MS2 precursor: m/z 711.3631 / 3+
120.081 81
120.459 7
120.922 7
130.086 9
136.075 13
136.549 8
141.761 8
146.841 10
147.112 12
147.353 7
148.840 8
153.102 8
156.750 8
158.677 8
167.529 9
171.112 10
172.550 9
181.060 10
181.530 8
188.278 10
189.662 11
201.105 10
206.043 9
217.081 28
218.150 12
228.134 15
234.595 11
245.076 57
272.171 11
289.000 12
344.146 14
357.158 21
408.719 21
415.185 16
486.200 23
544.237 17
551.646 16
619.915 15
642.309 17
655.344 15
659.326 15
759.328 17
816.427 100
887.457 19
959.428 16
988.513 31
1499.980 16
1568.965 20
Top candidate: DEVQVAVAANFTAPMQEIAK (prob. 90%)
Modified residues: none; Error: +2.6 ppm; Bond coverage: 8 of 19; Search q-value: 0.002; Protein's organism: Candidatus Thiodictyon; Precursor neutral mass: 2131.067 Da; Termini: one end was not made by the enzyme; Residues the ladder does not order: D1-E2, Q4-A6, V7-F11, P14-I18
Fragment ions: 120.081 -> imm F, 130.086 -> y1-NH3, 147.112 -> y1, 171.112 -> VA internal, 217.081 -> a2, 218.150 -> y2, 228.134 -> VQ internal, 245.076 -> b2, 344.146 -> b3, 357.158 -> PMQ internal, 408.719 -> y7++, 486.200 -> PMQE internal, 642.309 -> b6, 816.427 -> y7, 887.457 -> y8, 988.513 -> y9

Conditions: Biological source: Candidatus Thiodictyon syntrophicum str. Cad16. The sample: strain: Cad16T; genome: GCA_002813775.1; material: cells from in situ dialysis bag culture; medium: autotrophic Pfennig's medium II; setting: Lake Cadagno chemocline, in situ. Protein cleavage by trypsin. Instrument used: Q Exactive. Fragmentation used: HCD.